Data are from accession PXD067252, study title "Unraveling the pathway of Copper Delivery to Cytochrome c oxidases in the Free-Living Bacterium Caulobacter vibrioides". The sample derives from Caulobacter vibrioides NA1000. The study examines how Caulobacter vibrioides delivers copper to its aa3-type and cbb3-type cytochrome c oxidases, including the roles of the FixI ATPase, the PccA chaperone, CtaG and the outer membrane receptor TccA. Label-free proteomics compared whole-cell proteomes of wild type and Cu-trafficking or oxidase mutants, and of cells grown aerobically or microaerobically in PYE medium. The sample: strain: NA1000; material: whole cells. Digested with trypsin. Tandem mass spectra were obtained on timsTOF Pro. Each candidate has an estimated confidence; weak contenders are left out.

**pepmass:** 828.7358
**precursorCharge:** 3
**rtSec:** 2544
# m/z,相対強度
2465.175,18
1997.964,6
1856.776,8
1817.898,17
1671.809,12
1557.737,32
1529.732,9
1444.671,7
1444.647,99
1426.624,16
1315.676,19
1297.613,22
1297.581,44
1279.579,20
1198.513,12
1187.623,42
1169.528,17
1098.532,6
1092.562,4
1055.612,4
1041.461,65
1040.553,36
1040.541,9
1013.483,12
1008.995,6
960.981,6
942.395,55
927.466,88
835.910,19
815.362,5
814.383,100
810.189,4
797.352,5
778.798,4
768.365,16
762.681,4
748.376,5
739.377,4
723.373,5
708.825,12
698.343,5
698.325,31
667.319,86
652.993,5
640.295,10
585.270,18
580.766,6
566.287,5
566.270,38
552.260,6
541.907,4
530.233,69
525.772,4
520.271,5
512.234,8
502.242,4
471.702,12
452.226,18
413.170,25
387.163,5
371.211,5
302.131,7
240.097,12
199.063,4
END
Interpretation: HYTGAPAEDVQQFILFTNYNR
ID confidence: 99%
Modifications: none
Molecular formula: C113H162N30O34
Calculated mass: 2483.1870 Da
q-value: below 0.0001
Protein: AMP nucleosidase (amn, A0A0H3C461)
Location: 188-208
Protein's organism: Caulobacter vibrioides
Neutral mass: 2483.186 Da
Residues the ladder does not order: H1-A5, P6-A7, E8-D9, N20-R21
Fragment assignments: 814.38 (y6), 1444.65 (b13), 927.47 (y7), 667.32 (y5), 530.23 (b5), 1041.46 (b10), 942.40 (b9), 1297.58 (b12), 1187.62 (y9), 566.27 (y4), 1040.55 (y8), 1557.74 (b14), 698.33 (b7), 413.17 (PAED internal), 1279.58 (b12-H2O), 835.91 (b15(2+)), 1315.68 (y10), 585.27 (b11(2+)), 452.23 (y3), 1169.53 (b11), 1817.90 (b16), 1426.62 (b13-H2O), 471.70 (b9(2+)), 640.30 (b12-H2O(2+)), 1529.73 (a14), 512.23 (b5-H2O), 1098.53 (b19(2+)), 797.35 (y6-NH3), 502.24 (a5)